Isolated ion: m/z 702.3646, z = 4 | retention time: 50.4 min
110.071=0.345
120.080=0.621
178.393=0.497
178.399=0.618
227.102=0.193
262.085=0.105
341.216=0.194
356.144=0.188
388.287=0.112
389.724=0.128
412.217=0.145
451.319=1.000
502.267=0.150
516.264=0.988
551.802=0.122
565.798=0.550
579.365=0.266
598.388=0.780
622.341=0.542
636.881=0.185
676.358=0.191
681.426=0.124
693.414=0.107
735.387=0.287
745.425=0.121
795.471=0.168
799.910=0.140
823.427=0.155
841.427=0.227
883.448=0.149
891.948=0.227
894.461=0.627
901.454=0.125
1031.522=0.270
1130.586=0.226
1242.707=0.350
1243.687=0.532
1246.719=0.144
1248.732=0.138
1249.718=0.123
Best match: (+304.21)-QENFAHVLPEETTFNM(+15.99)FK(+304.21)
Confidence: 0.99
Runners-up: none close
Molecular formula: C115[13C]14H194N26[15N]4O37S; Monoisotopic mass: 2805.4293 Da; Cleavages seen: 11 of 17; Taxon: Saccharomyces cerevisiae; Residues whose order the peaks leave open: Q1-N3, P9-E10, T12-N15
Annotation: 110.071 (immonium H) | 120.080 (immonium F) | 227.102 (PE internal) | 262.085 (NM(+15.99) internal) | 356.144 (PEE internal) | 451.319 (y1) | 516.264 (b6++) | 565.798 (b7++) | 598.388 (y2) | 622.341 (b8++) | 676.358 (b3) | 681.426 (y3-CH4SO) | 735.387 (b10++) | 745.425 (y3) | 795.471 (y4-CH4SO) | 799.910 (b11++) | 823.427 (b4) | 841.427 (b12-H2O++) | 891.948 (b13-H2O++) | 894.461 (b5) | 1031.522 (b6) | 1130.586 (b7)

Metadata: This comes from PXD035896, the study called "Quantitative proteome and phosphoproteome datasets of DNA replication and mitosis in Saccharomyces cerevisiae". Source organism: Saccharomyces cerevisiae. Sample conditions: strain: W303; material: cells; genotype: wild type; medium: YEPD (yeast extract, peptone, glucose); method: TMT isobaric labelling. Protein digestion was performed with trypsin. The fragments were produced by HCD.